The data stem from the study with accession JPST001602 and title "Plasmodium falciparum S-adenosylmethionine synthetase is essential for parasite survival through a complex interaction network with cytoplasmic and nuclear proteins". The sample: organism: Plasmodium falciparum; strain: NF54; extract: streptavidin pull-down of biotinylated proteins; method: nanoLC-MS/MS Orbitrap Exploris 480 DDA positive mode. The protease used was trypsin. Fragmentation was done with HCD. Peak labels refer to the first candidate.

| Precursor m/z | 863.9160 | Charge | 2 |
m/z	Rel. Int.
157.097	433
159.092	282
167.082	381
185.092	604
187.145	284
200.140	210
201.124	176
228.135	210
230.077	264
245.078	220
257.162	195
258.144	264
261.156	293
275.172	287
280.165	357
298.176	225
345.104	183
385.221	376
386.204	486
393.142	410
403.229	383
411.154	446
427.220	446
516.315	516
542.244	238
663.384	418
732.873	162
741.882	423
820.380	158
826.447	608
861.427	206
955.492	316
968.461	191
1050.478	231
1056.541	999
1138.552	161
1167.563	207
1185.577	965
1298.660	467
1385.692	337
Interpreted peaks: [(275.172, "y2 +QK"), (403.229, "y3 +Q"), (516.315, "y4 +I"), (663.384, "y5 +F"), (826.447, "y6 +Y"), (955.492, "y7 +E"), (1056.541, "y8 +T"), (1185.577, "y9 +E"), (1298.660, "y10 +L"), (1385.692, "y11 +S"), (741.882, "y12^2 +P"), (245.078, "b2 +ED"), (542.244, "b5 +PSL"), (257.162, "y2-18"), (258.144, "y2-17"), (385.221, "y3-18"), (386.204, "y3-17"), (1167.563, "y9-18"), (732.873, "y12-18^2"), (411.154, "b4-18"), (157.097, "int. PS-28"), (167.082, "int. PS-18"), (185.092, "int. PS"), (201.124, "int. SL"), (280.165, "int. PSL-18"), (298.176, "int. PSL"), (427.220, "int. PSLE")]
Top hit: EDPSLETEYFIQQK [0.99]
Chemical formula: C77H115N17O28; Mass error: +4.5 ppm; Cleavages seen: 11 of 13